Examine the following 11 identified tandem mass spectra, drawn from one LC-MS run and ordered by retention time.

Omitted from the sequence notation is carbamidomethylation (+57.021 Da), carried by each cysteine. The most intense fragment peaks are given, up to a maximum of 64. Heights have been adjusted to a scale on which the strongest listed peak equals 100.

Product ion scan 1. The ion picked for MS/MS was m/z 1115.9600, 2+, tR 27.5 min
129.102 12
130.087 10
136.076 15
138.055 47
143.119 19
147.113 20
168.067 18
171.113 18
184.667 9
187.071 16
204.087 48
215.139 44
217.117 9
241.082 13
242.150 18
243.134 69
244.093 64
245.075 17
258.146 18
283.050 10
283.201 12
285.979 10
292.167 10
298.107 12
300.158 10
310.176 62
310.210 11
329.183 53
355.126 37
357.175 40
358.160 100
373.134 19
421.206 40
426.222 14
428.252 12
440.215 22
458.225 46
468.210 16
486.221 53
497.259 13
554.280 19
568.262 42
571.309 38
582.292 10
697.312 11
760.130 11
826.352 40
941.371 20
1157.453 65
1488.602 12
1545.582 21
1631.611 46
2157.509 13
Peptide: LEDAGISGTNDSEDEEEEYK via the M+1 peak
Confidence in the match: strong, 90%
Calculated monoisotopic mass: 2228.9081 Da | Matched intensity: 70%
Identified fragments:
129.102 12 y1-H2O
130.087 10 y1-NH3
136.076 15 imm Y
138.055 47 ?
143.119 19 internal GI-CO
147.113 20 y1
168.067 18 ?
171.113 18 internal GI
184.667 9 ?
187.071 16 internal DA
204.087 48 ?
215.139 44 a2
217.117 9 ?
241.082 13 ?
242.150 18 internal AGI
243.134 69 b2
244.093 64 internal DAG
245.075 17 internal ED
258.146 18 internal GIS
283.050 10 ?
283.201 12 ?
285.979 10 ?
292.167 10 y2-H2O
298.107 12 ?
300.158 10 ?
310.176 62 y2
310.210 11 ?
329.183 53 internal AGIS
355.126 37 ?
357.175 40 internal DAGI
358.160 100 b3
373.134 19 internal EDAG
421.206 40 y3-H2O
426.222 14 ?
428.252 12 ?
440.215 22 ?
458.225 46 a5
468.210 16 b5-H2O
486.221 53 b5
497.259 13 ?
554.280 19 ?
568.262 42 y4
571.309 38 ?
582.292 10 ?
697.312 11 y5
760.130 11 ?
826.352 40 y6
941.371 20 y7
1157.453 65 y9
1488.602 12 ?
1545.582 21 ?
1631.611 46 y14
2157.509 13 ?

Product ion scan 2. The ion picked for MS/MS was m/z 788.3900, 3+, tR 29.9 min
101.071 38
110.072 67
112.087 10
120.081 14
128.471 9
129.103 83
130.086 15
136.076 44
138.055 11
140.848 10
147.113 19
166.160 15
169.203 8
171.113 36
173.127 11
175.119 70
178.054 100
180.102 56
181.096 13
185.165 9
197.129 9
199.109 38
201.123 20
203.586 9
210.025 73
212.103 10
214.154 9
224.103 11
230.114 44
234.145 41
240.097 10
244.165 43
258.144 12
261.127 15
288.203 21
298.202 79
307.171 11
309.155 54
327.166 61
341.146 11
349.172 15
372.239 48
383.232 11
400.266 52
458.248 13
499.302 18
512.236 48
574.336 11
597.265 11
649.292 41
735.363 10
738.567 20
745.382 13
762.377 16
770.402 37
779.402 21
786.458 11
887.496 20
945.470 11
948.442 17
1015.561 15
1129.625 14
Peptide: PTQIIAGDRPDNHWLHYDSK
Confidence in the match: strong, 90%
Calculated monoisotopic mass: 2362.1454 Da | Matched intensity: 38%
Identified fragments:
101.071 38 imm Q
110.072 67 imm H
112.087 10 imm R-NH3
120.081 14 ?
128.471 9 ?
129.103 83 y1-H2O
130.086 15 y1-NH3
136.076 44 imm Y
138.055 11 ?
140.848 10 ?
147.113 19 y1
166.160 15 ?
169.203 8 ?
171.113 36 a2
173.127 11 ?
175.119 70 ?
178.054 100 ?
180.102 56 ?
181.096 13 b2-H2O
185.165 9 ?
197.129 9 ?
199.109 38 b2
201.123 20 ?
203.586 9 ?
210.025 73 ?
212.103 10 ?
214.154 9 ?
224.103 11 ?
230.114 44 ?
234.145 41 y2
240.097 10 ?
244.165 43 ?
258.144 12 ?
261.127 15 ?
288.203 21 ?
298.202 79 ?
307.171 11 ?
309.155 54 b3-H2O
327.166 61 b3
341.146 11 ?
349.172 15 y3
372.239 48 ?
383.232 11 ?
400.266 52 ?
458.248 13 ?
499.302 18 ?
512.236 48 y4
574.336 11 ?
597.265 11 ?
649.292 41 y5
735.363 10 ?
738.567 20 ?
745.382 13 ?
762.377 16 y6
770.402 37 ?
779.402 21 ?
786.458 11 ?
887.496 20 ?
945.470 11 ?
948.442 17 ?
1015.561 15 ?
1129.625 14 ?

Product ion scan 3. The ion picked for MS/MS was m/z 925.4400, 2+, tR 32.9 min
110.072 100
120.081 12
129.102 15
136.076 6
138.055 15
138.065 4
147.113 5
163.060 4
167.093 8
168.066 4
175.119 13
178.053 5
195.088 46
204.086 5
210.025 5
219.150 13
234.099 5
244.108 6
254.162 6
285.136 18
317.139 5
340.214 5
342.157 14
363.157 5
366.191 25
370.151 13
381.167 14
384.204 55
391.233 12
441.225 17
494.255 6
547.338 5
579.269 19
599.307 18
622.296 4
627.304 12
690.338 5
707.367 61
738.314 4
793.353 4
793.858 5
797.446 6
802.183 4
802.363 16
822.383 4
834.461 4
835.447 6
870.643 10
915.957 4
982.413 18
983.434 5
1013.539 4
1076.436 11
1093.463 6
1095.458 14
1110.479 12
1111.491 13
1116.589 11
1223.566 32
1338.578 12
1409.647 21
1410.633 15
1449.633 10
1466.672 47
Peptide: VFHGWLQCDCRPFK
Confidence in the match: strong, 90%
Calculated monoisotopic mass: 1848.8552 Da | Matched intensity: 75%
Identified fragments:
110.072 100 imm H
120.081 12 imm F
129.102 15 y1-H2O
136.076 6 ?
138.055 15 ?
138.065 4 ?
147.113 5 y1
163.060 4 ?
167.093 8 internal HG-CO
168.066 4 ?
175.119 13 ?
178.053 5 ?
195.088 46 internal HG
204.086 5 ?
210.025 5 ?
219.150 13 a2
234.099 5 ?
244.108 6 internal GW
254.162 6 internal RP
285.136 18 internal FH
317.139 5 internal CR
340.214 5 ?
342.157 14 internal FHG
363.157 5 ?
366.191 25 b3-H2O
370.151 13 ?
381.167 14 internal HGW
384.204 55 b3
391.233 12 y3
441.225 17 b4
494.255 6 internal HGWL
547.338 5 y4
579.269 19 ?
599.307 18 a5
622.296 4 ?
627.304 12 b5
690.338 5 y5-NH3
707.367 61 y5
738.314 4 ?
793.353 4 y12-H2O++
793.858 5 y12-NH3++
797.446 6 ?
802.183 4 ?
802.363 16 y12++
822.383 4 y6
834.461 4 ?
835.447 6 ?
870.643 10 ?
915.957 4 ?
982.413 18 y7
983.434 5 ?
1013.539 4 ?
1076.436 11 ?
1093.463 6 y8-NH3
1095.458 14 ?
1110.479 12 y8
1111.491 13 y8 iso1
1116.589 11 ?
1223.566 32 y9
1338.578 12 ?
1409.647 21 y10
1410.633 15 ?
1449.633 10 y11-NH3
1466.672 47 y11

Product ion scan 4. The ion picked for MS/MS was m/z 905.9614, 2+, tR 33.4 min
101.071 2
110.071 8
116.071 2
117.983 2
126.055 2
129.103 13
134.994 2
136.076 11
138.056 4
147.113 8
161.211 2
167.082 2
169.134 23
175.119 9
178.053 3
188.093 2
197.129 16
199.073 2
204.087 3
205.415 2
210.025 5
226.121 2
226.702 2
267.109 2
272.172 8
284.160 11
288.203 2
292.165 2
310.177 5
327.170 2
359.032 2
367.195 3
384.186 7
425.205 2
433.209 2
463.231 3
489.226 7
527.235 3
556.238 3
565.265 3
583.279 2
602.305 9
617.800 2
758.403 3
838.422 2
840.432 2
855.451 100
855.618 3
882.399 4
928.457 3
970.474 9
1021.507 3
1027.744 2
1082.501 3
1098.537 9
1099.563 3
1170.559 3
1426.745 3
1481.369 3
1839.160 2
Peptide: PVSTTNLQDPGVLGCPR
Confidence in the match: very strong, 99%
Calculated monoisotopic mass: 1809.9043 Da | Matched intensity: 58%
Identified fragments:
101.071 2 imm Q
110.071 8 ?
116.071 2 ?
117.983 2 ?
126.055 2 ?
129.103 13 ?
134.994 2 ?
136.076 11 ?
138.056 4 ?
147.113 8 ?
161.211 2 ?
167.082 2 ?
169.134 23 a2
175.119 9 y1
178.053 3 ?
188.093 2 ?
197.129 16 b2
199.073 2 ?
204.087 3 ?
205.415 2 ?
210.025 5 ?
226.121 2 ?
226.702 2 ?
267.109 2 ?
272.172 8 y2
284.160 11 b3
288.203 2 ?
292.165 2 ?
310.177 5 ?
327.170 2 ?
359.032 2 ?
367.195 3 b4-H2O
384.186 7 ?
425.205 2 ?
433.209 2 ?
463.231 3 ?
489.226 7 y4
527.235 3 ?
556.238 3 ?
565.265 3 ?
583.279 2 ?
602.305 9 y5
617.800 2 ?
758.403 3 y7
838.422 2 y8-NH3
840.432 2 ?
855.451 100 y8
855.618 3 ?
882.399 4 ?
928.457 3 ?
970.474 9 y9
1021.507 3 ?
1027.744 2 ?
1082.501 3 ?
1098.537 9 y10
1099.563 3 ?
1170.559 3 ?
1426.745 3 ?
1481.369 3 ?
1839.160 2 ?

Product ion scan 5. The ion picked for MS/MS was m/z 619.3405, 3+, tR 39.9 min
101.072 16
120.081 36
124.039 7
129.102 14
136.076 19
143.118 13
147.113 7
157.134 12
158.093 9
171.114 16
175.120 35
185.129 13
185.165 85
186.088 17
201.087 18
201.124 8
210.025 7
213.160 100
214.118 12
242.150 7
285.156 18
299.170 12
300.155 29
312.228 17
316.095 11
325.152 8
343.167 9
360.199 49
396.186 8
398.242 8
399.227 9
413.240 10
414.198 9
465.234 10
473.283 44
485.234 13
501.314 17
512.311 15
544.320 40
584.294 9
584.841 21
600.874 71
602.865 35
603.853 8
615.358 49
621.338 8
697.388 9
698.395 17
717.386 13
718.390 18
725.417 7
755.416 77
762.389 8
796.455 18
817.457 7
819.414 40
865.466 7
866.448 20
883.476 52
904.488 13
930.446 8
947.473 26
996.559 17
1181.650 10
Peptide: VLVAEVNALQGM(ox)AAIGQR
Confidence in the match: very strong, 99%
Calculated monoisotopic mass: 1854.9986 Da | Matched intensity: 68%
Identified fragments:
101.072 16 imm Q
120.081 36 ?
124.039 7 ?
129.102 14 ?
136.076 19 ?
143.118 13 internal VA-CO
147.113 7 ?
157.134 12 internal AL-CO
158.093 9 y1-NH3
171.114 16 internal VA
175.120 35 y1
185.129 13 internal AL
185.165 85 a2
186.088 17 internal NA
201.087 18 internal AE
201.124 8 ?
210.025 7 ?
213.160 100 b2
214.118 12 internal VN
242.150 7 internal LQ
285.156 18 internal VNA
299.170 12 internal NAL
300.155 29 internal VAE
312.228 17 b3
316.095 11 ?
325.152 8 ?
343.167 9 ?
360.199 49 y3
396.186 8 ?
398.242 8 internal VNAL
399.227 9 ?
413.240 10 internal LVAE
414.198 9 internal AEVN
465.234 10 ?
473.283 44 y4
485.234 13 ?
501.314 17 ?
512.311 15 b5
544.320 40 y5
584.294 9 ?
584.841 21 ?
600.874 71 ?
602.865 35 ?
603.853 8 ?
615.358 49 y6
621.338 8 ?
697.388 9 ?
698.395 17 y7-CH4SO
717.386 13 ?
718.390 18 ?
725.417 7 b7
755.416 77 y8-CH4SO
762.389 8 y7
796.455 18 b8
817.457 7 ?
819.414 40 y8
865.466 7 ?
866.448 20 ?
883.476 52 y9-CH4SO
904.488 13 ?
930.446 8 y9-NH3
947.473 26 y9
996.559 17 y10-CH4SO
1181.650 10 ?

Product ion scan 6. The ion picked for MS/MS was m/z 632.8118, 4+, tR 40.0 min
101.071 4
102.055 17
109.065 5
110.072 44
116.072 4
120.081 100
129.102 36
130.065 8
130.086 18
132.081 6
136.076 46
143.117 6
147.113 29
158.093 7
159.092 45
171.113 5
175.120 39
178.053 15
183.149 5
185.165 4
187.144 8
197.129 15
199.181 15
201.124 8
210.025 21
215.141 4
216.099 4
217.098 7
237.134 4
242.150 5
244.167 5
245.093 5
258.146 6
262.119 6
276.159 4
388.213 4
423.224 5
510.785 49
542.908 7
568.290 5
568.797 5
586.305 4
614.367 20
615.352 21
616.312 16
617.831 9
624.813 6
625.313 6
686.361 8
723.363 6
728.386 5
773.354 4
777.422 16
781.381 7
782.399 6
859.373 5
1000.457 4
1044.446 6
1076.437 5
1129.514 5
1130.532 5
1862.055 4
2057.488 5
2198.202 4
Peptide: WCERPEWIHVDSRPFASLSR
Confidence in the match: strong, 90%
Calculated monoisotopic mass: 2527.2179 Da | Matched intensity: 45%
Identified fragments:
101.071 4 ?
102.055 17 imm E
109.065 5 ?
110.072 44 imm H
116.072 4 ?
120.081 100 imm F
129.102 36 ?
130.065 8 ?
130.086 18 ?
132.081 6 ?
136.076 46 ?
143.117 6 ?
147.113 29 ?
158.093 7 y1-NH3
159.092 45 imm W
171.113 5 ?
175.120 39 y1
178.053 15 ?
183.149 5 ?
185.165 4 ?
187.144 8 ?
197.129 15 ?
199.181 15 ?
201.124 8 internal SL
210.025 21 ?
215.141 4 ?
216.099 4 ?
217.098 7 ?
237.134 4 internal HV
242.150 5 ?
244.167 5 ?
245.093 5 ?
258.146 6 y5-H2O++
262.119 6 ?
276.159 4 ?
388.213 4 ?
423.224 5 ?
510.785 49 y9++
542.908 7 ?
568.290 5 y10++
568.797 5 ?
586.305 4 ?
614.367 20 ?
615.352 21 ?
616.312 16 ?
617.831 9 y11++
624.813 6 ?
625.313 6 ?
686.361 8 y12++
723.363 6 ?
728.386 5 ?
773.354 4 ?
777.422 16 y7
781.381 7 y19+++
782.399 6 ?
859.373 5 ?
1000.457 4 ?
1044.446 6 b7
1076.437 5 ?
1129.514 5 ?
1130.532 5 ?
1862.055 4 ?
2057.488 5 ?
2198.202 4 ?

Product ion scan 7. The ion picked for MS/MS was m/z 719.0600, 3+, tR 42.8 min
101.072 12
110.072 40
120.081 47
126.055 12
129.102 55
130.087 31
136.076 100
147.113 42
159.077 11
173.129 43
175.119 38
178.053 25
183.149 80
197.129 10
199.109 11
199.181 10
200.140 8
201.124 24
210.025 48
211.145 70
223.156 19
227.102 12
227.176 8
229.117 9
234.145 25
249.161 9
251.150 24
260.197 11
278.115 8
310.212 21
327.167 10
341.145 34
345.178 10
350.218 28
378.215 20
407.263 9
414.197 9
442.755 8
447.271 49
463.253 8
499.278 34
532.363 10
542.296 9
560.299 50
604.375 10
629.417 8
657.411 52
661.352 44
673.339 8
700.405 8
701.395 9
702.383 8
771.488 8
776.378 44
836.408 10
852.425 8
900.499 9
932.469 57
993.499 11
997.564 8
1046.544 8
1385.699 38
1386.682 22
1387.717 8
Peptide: LPPIVHLPENIGVDTPTQSK
Confidence in the match: strong, 90%
Calculated monoisotopic mass: 2154.1685 Da | Matched intensity: 55%
Identified fragments:
101.072 12 imm Q
110.072 40 imm H
120.081 47 ?
126.055 12 ?
129.102 55 y1-H2O
130.087 31 y1-NH3
136.076 100 ?
147.113 42 y1
159.077 11 ?
173.129 43 ?
175.119 38 ?
178.053 25 ?
183.149 80 a2
197.129 10 ?
199.109 11 ?
199.181 10 ?
200.140 8 ?
201.124 24 ?
210.025 48 ?
211.145 70 b2
223.156 19 ?
227.102 12 ?
227.176 8 ?
229.117 9 ?
234.145 25 y2
249.161 9 ?
251.150 24 ?
260.197 11 ?
278.115 8 ?
310.212 21 internal PIV
327.167 10 internal PTQ
341.145 34 internal PEN
345.178 10 y3-NH3
350.218 28 internal IVH
378.215 20 ?
407.263 9 internal PPIV
414.197 9 internal ENIG
442.755 8 ?
447.271 49 internal PIVH
463.253 8 y4
499.278 34 ?
532.363 10 ?
542.296 9 y5-H2O
560.299 50 y5
604.375 10 ?
629.417 8 a6
657.411 52 b6
661.352 44 y6
673.339 8 ?
700.405 8 ?
701.395 9 ?
702.383 8 ?
771.488 8 ?
776.378 44 y7
836.408 10 ?
852.425 8 ?
900.499 9 ?
932.469 57 y9
993.499 11 ?
997.564 8 ?
1046.544 8 ?
1385.699 38 y13
1386.682 22 ?
1387.717 8 ?

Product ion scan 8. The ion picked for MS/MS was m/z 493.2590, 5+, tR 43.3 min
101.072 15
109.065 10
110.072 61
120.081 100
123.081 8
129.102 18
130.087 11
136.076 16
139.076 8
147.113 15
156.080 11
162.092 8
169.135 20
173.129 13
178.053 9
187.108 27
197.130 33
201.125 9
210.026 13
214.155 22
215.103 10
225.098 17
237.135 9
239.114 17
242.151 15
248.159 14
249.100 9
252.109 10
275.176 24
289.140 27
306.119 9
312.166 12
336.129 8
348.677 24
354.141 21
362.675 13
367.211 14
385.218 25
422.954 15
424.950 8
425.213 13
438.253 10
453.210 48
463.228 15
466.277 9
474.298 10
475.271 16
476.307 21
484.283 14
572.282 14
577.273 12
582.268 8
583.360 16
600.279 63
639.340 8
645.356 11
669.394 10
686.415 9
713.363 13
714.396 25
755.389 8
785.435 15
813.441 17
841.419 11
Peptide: HSEVFLQLPVEHNFAMVVHTK
Confidence in the match: very strong, 99%
Calculated monoisotopic mass: 2461.2576 Da | Matched intensity: 64%
Identified fragments:
101.072 15 imm Q
109.065 10 ?
110.072 61 imm H
120.081 100 imm F
123.081 8 ?
129.102 18 y1-H2O
130.087 11 y1-NH3
136.076 16 ?
139.076 8 ?
147.113 15 y1
156.080 11 ?
162.092 8 ?
169.135 20 internal PV-CO
173.129 13 ?
178.053 9 ?
187.108 27 ?
197.130 33 internal PV
201.125 9 ?
210.026 13 ?
214.155 22 internal LQ-CO
215.103 10 ?
225.098 17 b2
237.135 9 internal VH
239.114 17 internal HT
242.151 15 internal LQ
248.159 14 y2
249.100 9 ?
252.109 10 internal HN
275.176 24 ?
289.140 27 ?
306.119 9 ?
312.166 12 ?
336.129 8 b3-H2O
348.677 24 ?
354.141 21 b3
362.675 13 ?
367.211 14 y3-H2O
385.218 25 y3
422.954 15 ?
424.950 8 ?
425.213 13 a4
438.253 10 ?
453.210 48 b4
463.228 15 internal PVEH
466.277 9 y4-H2O
474.298 10 ?
475.271 16 ?
476.307 21 ?
484.283 14 y4
572.282 14 a5
577.273 12 internal PVEHN
582.268 8 b5-H2O
583.360 16 y5
600.279 63 b5
639.340 8 ?
645.356 11 ?
669.394 10 ?
686.415 9 ?
713.363 13 b6
714.396 25 y6
755.389 8 ?
785.435 15 y7
813.441 17 ?
841.419 11 b7

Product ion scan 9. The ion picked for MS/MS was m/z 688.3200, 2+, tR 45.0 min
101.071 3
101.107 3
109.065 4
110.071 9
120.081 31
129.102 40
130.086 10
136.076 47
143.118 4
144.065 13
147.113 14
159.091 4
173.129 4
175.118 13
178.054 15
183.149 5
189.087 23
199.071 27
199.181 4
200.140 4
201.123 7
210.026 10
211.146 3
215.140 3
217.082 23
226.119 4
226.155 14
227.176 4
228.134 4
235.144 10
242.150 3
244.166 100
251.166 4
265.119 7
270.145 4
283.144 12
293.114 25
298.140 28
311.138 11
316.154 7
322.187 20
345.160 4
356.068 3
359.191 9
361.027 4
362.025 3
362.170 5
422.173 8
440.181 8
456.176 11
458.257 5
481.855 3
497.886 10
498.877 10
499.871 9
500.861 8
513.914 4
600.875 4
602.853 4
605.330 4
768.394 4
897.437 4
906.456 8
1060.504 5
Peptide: DTVYEYFVDPK
Confidence in the match: strong, 90%
Calculated monoisotopic mass: 1374.6343 Da | Matched intensity: 69%
Identified fragments:
101.071 3 ?
101.107 3 imm K
109.065 4 ?
110.071 9 ?
120.081 31 imm F
129.102 40 y1-H2O
130.086 10 y1-NH3
136.076 47 imm Y
143.118 4 ?
144.065 13 ?
147.113 14 y1
159.091 4 ?
173.129 4 internal TV-CO
175.118 13 ?
178.054 15 ?
183.149 5 ?
189.087 23 a2
199.071 27 b2-H2O
199.181 4 ?
200.140 4 ?
201.123 7 internal TV
210.026 10 ?
211.146 3 ?
215.140 3 ?
217.082 23 b2
226.119 4 ?
226.155 14 y2-H2O
227.176 4 ?
228.134 4 ?
235.144 10 ?
242.150 3 ?
244.166 100 y2
251.166 4 ?
265.119 7 internal YE-CO
270.145 4 ?
283.144 12 internal YF-CO
293.114 25 internal YE
298.140 28 b3-H2O
311.138 11 internal YF
316.154 7 b3
322.187 20 ?
345.160 4 ?
356.068 3 ?
359.191 9 y3
361.027 4 ?
362.025 3 ?
362.170 5 internal FVD
422.173 8 internal EYF-H2O
440.181 8 internal EYF
456.176 11 internal YEY
458.257 5 y4
481.855 3 ?
497.886 10 ?
498.877 10 ?
499.871 9 ?
500.861 8 ?
513.914 4 ?
600.875 4 ?
602.853 4 ?
605.330 4 y5
768.394 4 y6
897.437 4 y7
906.456 8 ?
1060.504 5 y8

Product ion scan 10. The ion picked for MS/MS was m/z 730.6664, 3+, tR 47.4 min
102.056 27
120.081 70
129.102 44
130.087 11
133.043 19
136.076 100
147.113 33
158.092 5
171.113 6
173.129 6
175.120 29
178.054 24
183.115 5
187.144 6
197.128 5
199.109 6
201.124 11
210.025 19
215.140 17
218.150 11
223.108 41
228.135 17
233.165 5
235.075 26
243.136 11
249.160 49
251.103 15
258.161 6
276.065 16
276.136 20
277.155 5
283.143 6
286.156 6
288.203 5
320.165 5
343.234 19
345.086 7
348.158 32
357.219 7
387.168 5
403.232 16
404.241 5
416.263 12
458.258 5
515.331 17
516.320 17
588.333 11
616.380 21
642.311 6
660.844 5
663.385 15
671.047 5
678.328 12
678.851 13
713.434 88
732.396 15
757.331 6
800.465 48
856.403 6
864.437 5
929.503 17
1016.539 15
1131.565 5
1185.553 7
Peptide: M(ox)SLFQFECDSESPTVQLR
Confidence in the match: very strong, 99%
Calculated monoisotopic mass: 2188.9769 Da | Matched intensity: 40%
Identified fragments:
102.056 27 imm E
120.081 70 imm F
129.102 44 ?
130.087 11 ?
133.043 19 imm C(cam)
136.076 100 ?
147.113 33 ?
158.092 5 y1-NH3
171.113 6 ?
173.129 6 ?
175.120 29 y1
178.054 24 ?
183.115 5 ?
187.144 6 ?
197.128 5 ?
199.109 6 ?
201.124 11 ?
210.025 19 ?
215.140 17 ?
218.150 11 ?
223.108 41 ?
228.135 17 ?
233.165 5 ?
235.075 26 b2
243.136 11 ?
249.160 49 ?
251.103 15 ?
258.161 6 ?
276.065 16 ?
276.136 20 ?
277.155 5 ?
283.143 6 ?
286.156 6 ?
288.203 5 y2
320.165 5 a3
343.234 19 ?
345.086 7 ?
348.158 32 b3
357.219 7 y6++
387.168 5 ?
403.232 16 ?
404.241 5 ?
416.263 12 y3
458.258 5 ?
515.331 17 y4
516.320 17 ?
588.333 11 ?
616.380 21 y5
642.311 6 ?
660.844 5 ?
663.385 15 ?
671.047 5 ?
678.328 12 ?
678.851 13 ?
713.434 88 y6
732.396 15 ?
757.331 6 ?
800.465 48 y7
856.403 6 ?
864.437 5 ?
929.503 17 y8
1016.539 15 y9
1131.565 5 y10
1185.553 7 ?

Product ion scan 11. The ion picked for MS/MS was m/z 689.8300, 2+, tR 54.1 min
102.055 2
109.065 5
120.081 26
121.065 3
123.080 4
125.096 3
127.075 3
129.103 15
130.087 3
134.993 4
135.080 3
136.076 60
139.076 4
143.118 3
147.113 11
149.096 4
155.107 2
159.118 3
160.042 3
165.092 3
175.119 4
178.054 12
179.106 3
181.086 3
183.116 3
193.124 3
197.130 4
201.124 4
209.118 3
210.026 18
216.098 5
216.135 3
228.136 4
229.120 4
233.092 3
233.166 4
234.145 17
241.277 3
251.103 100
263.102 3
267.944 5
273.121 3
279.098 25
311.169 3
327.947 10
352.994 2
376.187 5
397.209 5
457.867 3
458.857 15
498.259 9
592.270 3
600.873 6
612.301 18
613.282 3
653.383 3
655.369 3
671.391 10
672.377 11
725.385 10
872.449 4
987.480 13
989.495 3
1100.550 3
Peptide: N(deam)YLDFINTYSK
Confidence in the match: very strong, 99%
Calculated monoisotopic mass: 1377.6452 Da | Matched intensity: 63%
Identified fragments:
102.055 2 ?
109.065 5 ?
120.081 26 imm F
121.065 3 ?
123.080 4 ?
125.096 3 ?
127.075 3 ?
129.103 15 y1-H2O
130.087 3 y1-NH3
134.993 4 ?
135.080 3 ?
136.076 60 imm Y
139.076 4 ?
143.118 3 ?
147.113 11 y1
149.096 4 ?
155.107 2 ?
159.118 3 ?
160.042 3 ?
165.092 3 ?
175.119 4 ?
178.054 12 ?
179.106 3 ?
181.086 3 ?
183.116 3 ?
193.124 3 ?
197.130 4 ?
201.124 4 internal LD-CO
209.118 3 ?
210.026 18 ?
216.098 5 internal NT
216.135 3 y2-H2O
228.136 4 internal IN
229.120 4 internal LD
233.092 3 ?
233.166 4 ?
234.145 17 y2
241.277 3 ?
251.103 100 a2
263.102 3 internal DF
267.944 5 ?
273.121 3 ?
279.098 25 b2
311.169 3 ?
327.947 10 ?
352.994 2 ?
376.187 5 internal LDF
397.209 5 y3
457.867 3 ?
458.857 15 ?
498.259 9 y4
592.270 3 ?
600.873 6 ?
612.301 18 y5
613.282 3 ?
653.383 3 ?
655.369 3 ?
671.391 10 ?
672.377 11 ?
725.385 10 y6
872.449 4 y7
987.480 13 y8
989.495 3 ?
1100.550 3 ?

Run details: The sample comes from Homo sapiens. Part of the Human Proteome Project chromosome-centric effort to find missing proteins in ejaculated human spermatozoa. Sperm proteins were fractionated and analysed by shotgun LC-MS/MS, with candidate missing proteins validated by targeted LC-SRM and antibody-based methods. Recorded for this sample: material: ejaculated spermatozoa. Peptides were generated by digestion with trypsin. Which fragmentation method? HCD.